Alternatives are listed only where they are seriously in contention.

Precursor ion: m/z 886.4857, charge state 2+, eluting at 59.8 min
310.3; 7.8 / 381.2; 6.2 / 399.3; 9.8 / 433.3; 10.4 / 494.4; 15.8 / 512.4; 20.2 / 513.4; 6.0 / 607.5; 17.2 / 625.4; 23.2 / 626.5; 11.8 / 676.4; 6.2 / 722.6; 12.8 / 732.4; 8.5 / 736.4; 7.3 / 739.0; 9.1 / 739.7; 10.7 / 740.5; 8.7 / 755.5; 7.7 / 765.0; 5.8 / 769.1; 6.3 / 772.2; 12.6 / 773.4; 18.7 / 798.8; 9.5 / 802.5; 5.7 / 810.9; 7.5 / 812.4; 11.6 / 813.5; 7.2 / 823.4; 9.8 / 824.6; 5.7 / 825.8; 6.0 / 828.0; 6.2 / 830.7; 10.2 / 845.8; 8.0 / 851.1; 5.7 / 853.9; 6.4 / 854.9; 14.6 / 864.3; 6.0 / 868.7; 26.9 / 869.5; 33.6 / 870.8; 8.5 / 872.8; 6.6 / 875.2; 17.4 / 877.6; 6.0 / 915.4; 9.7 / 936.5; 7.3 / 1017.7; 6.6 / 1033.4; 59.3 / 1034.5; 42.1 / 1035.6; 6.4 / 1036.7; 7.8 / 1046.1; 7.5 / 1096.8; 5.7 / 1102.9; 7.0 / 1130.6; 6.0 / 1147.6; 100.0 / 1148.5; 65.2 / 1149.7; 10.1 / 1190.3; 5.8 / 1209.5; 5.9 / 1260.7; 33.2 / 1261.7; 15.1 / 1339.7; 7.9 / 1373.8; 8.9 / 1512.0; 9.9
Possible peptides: {"IIATLINPIM[+15.9949]NETANK": "high"}
Mods: oxidation on M10
Elemental formula: C77H134N20O25S
Calculated mass: 1770.9550 Da
Mass error: +1.1 ppm
Explained intensity: 62%
Backbone bonds with an ion: 10 of 15
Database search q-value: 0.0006
Residues whose order the peaks leave open: A3-T4, N11-E12, T13-A14, N15-K16
Assignments:
310.3; 7.8 <n/a> / 381.2; 6.2 <b4-H2O> / 399.3; 9.8 <b4> / 433.3; 10.4 <y4> / 494.4; 15.8 <b5-H2O> / 512.4; 20.2 <b5> / 513.4; 6.0 <b5+i> / 607.5; 17.2 <b6-H2O> / 625.4; 23.2 <b6> / 626.5; 11.8 <b6+i> / 676.4; 6.2 <y6> / 722.6; 12.8 <b7-NH3> / 732.4; 8.5 <n/a> / 736.4; 7.3 <n/a> / 739.0; 9.1 <n/a> / 739.7; 10.7 <b7> / 740.5; 8.7 <n/a> / 755.5; 7.7 <n/a> / 765.0; 5.8 <n/a> / 769.1; 6.3 <n/a> / 772.2; 12.6 <n/a> / 773.4; 18.7 <y14²⁺> / 798.8; 9.5 <n/a> / 802.5; 5.7 <n/a> / 810.9; 7.5 <n/a> / 812.4; 11.6 <n/a> / 813.5; 7.2 <n/a> / 823.4; 9.8 <y7> / 824.6; 5.7 <y7+i> / 825.8; 6.0 <n/a> / 828.0; 6.2 <n/a> / 830.7; 10.2 <n/a> / 845.8; 8.0 <n/a> / 851.1; 5.7 <n/a> / 853.9; 6.4 <n/a> / 854.9; 14.6 <n/a> / 864.3; 6.0 <n/a> / 868.7; 26.9 <n/a> / 869.5; 33.6 <n/a> / 870.8; 8.5 <n/a> / 872.8; 6.6 <n/a> / 875.2; 17.4 <n/a> / 877.6; 6.0 <p-H2O²⁺> / 915.4; 9.7 <n/a> / 936.5; 7.3 <y8> / 1017.7; 6.6 <n/a> / 1033.4; 59.3 <y9> / 1034.5; 42.1 <y9+i> / 1035.6; 6.4 <n/a> / 1036.7; 7.8 <n/a> / 1046.1; 7.5 <n/a> / 1096.8; 5.7 <b10> / 1102.9; 7.0 <n/a> / 1130.6; 6.0 <y10-NH3> / 1147.6; 100.0 <y10> / 1148.5; 65.2 <y10+i> / 1149.7; 10.1 <n/a> / 1190.3; 5.8 <n/a> / 1209.5; 5.9 <n/a> / 1260.7; 33.2 <y11> / 1261.7; 15.1 <y11+i> / 1339.7; 7.9 <b12> / 1373.8; 8.9 <y12> / 1512.0; 9.9 <b14>

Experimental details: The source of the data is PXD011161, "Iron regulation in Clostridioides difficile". Biological source: Clostridioides difficile 050-P50-2011. The study examines how Clostridioides difficile adapts to iron limitation and what role the ferric uptake regulator Fur plays, using transcriptomics, proteomics and metabolomics. Wild type and a fur mutant were grown in minimal medium with low (0.2 µM) or high (15 µM) iron and harvested in exponential phase. The sample: material: cells (cytoplasmic proteome); genotype: wild type; treatment: low iron; dose: 0.2 µM iron; time: exponential growth phase; medium: Clostridium difficile minimal medium (CDMM). Enzyme: trypsin. Instrument: LTQ Orbitrap Elite; fragmentation: CID. Expect fragment mass errors of up to 0.5 m/z.